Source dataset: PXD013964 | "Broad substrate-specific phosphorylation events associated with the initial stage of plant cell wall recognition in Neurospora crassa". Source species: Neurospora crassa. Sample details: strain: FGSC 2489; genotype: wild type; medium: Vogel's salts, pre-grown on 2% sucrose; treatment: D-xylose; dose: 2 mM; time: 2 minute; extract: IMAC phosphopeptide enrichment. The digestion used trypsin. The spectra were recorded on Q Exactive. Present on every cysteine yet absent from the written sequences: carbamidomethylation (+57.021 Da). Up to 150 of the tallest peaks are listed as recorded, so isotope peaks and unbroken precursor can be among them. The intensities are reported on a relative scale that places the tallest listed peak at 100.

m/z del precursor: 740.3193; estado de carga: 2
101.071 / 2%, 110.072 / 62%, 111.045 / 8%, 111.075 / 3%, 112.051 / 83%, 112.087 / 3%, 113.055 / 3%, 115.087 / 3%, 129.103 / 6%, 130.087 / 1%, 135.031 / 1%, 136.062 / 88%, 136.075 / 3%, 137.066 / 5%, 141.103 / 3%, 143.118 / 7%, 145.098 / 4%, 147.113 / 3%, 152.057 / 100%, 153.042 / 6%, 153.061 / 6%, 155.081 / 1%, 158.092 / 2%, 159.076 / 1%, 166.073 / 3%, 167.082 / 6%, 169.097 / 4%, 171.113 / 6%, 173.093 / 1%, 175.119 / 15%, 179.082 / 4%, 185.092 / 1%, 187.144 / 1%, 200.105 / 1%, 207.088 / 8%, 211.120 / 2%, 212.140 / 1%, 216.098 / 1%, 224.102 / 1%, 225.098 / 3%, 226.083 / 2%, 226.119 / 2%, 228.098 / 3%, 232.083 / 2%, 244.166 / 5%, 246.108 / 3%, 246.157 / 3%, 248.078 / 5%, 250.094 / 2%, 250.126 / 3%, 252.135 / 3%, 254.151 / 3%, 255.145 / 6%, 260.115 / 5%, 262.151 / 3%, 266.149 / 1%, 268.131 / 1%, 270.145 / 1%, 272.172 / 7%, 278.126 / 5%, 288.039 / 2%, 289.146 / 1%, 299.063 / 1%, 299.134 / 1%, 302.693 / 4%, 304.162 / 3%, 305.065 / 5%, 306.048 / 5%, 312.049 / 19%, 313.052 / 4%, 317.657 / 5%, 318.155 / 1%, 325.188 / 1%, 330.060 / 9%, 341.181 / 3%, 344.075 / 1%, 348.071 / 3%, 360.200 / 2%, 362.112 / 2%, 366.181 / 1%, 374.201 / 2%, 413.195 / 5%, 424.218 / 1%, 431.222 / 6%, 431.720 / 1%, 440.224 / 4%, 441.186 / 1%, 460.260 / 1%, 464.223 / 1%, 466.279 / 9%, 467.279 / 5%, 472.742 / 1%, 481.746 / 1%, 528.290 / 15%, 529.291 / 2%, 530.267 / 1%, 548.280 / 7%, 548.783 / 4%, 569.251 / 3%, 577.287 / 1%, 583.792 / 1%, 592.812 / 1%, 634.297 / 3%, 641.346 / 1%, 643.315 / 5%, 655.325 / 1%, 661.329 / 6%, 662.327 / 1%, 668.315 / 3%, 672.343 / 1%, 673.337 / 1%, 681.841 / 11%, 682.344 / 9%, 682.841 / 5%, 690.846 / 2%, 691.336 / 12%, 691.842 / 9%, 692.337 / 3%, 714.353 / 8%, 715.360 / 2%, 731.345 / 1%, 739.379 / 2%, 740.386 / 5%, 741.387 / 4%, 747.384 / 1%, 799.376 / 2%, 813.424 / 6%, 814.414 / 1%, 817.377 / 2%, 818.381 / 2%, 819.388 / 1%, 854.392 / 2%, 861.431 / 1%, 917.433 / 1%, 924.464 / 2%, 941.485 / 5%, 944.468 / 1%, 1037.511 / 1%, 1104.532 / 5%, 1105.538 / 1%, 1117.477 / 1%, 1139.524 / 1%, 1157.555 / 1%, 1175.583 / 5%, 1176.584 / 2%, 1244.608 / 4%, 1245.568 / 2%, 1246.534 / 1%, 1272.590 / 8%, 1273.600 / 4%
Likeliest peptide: HS[+79.9663]AYQVADQQPR (secure, 99%)
Mods: phosphorylation on S2 | Molecular formula: C59H91N20O23P | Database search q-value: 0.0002 | From protein: SH3 domain-containing protein (NCU03113, Q7SFY1) | Precursor neutral mass: 1478.624 Da | Residues whose order the peaks leave open: H1-S2, A3-Y4
Marked peaks: 101.071 = imm(Q); 110.072 = imm(H); 111.075 = imm(H) isotope; 112.087 = imm(R-NH3); 136.075 = imm(Y); 158.092 = y1-NH3; 175.119 = y1; 207.088 = b2-H3PO4; 255.145 = y2-NH3; 272.172 = y2; 278.126 = b3-H3PO4; 305.065 = b2; 441.186 = b4-H3PO4; 528.290 = y4; 529.291 = y4 isotope; 569.251 = b5-H3PO4; 643.315 = y5; 668.315 = b6-H3PO4; 691.336 = p-H3PO4^2+; 691.842 = p-H3PO4^2+ isotope; 714.353 = y6; 715.360 = y6 isotope; 813.424 = y7; 941.485 = y8; 1175.583 = y10; 1176.584 = y10 isotope; 1244.608 = y11-H3PO4